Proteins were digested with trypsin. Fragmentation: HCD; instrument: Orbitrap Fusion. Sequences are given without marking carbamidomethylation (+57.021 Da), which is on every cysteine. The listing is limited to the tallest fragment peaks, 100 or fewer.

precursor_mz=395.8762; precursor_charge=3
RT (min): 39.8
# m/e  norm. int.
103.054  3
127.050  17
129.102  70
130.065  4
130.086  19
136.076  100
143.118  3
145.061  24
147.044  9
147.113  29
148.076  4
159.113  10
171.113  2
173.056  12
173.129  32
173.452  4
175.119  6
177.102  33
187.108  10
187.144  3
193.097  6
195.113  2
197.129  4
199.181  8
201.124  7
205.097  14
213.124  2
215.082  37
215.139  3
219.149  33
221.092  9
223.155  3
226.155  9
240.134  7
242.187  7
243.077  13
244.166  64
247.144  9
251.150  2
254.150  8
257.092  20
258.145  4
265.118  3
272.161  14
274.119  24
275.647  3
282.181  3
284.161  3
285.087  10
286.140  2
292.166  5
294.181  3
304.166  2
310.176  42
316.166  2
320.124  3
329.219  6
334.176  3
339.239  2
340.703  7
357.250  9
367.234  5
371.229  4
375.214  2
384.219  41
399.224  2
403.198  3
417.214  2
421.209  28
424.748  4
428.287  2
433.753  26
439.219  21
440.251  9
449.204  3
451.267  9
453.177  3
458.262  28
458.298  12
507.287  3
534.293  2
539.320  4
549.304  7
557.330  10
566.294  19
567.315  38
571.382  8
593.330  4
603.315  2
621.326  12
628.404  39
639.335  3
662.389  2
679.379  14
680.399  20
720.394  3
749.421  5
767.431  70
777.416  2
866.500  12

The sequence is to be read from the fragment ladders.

With a charge of 3+, the precursor at m/z 395.8762 amounts to 1184.607 Da as a neutral molecule.

y-ion series, C-terminus onward, starting at 19.018 (water plus a proton):
y1 147.113: +128.095 = K
y2 310.176: +163.063 = Y
y3 439.219: +129.043 = E
y4 567.315: +128.096 = K
y5 680.399: +113.084 = L/I
y6 767.431: +87.032 = S
y7 866.500: +99.069 = V
Delta mass, final y ion to intact peptide (MH+): 319.11 = an unread stretch

b ions in order from the N-terminus, measured from a proton (1.007):
b2 173.056: +172.049 = a gap consistent with D + G
b3 320.124: +147.068 = F

What the steps support is [172.049]FVSLKEYK; they leave the rest open. L is written for L/I.

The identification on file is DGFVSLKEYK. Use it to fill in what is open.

The gap of 172.049 is DG, calculated 172.048.
Calculated mass 1184.608 Da; observed 1184.607 Da.

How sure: 99%
Identified fragments:
- y1-18, 129.10
- y1-17, 130.09
- Y immonium, 136.08
- a2, 145.06
- y1, 147.11
- int. VS-28, 159.11
- b2, 173.06
- int. SL-28, 173.13
- int. GF-28, 177.10
- int. VS, 187.11
- int. SL, 201.12
- int. GF, 205.10
- int. FV-28, 219.15
- int. KE-18, 240.13
- int. LK, 242.19
- int. FV, 247.14
- int. KE, 258.15
- y4-17(2+), 275.65
- y4(2+), 284.16
- y2-18, 292.17
- int. GFV, 304.17
- y2, 310.18
- int. FVS-18, 316.17
- b3, 320.12
- int. SLK, 329.22
- int. FVS, 334.18
- y5(2+), 340.70
- int. LKE, 371.23
- y6-18(2+), 375.21
- y6(2+), 384.22
- y3-18, 421.21
- y7-18(2+), 424.75
- int. VSLK, 428.29
- y7(2+), 433.75
- y3, 439.22
- int. SLKE, 458.26
- y8(2+), 507.29
- int. LKEY, 534.29
- y4-18, 549.30
- y4, 567.32
- y5-18, 662.39
- y5, 680.40
- y6-18, 749.42
- y6, 767.43
- y7, 866.50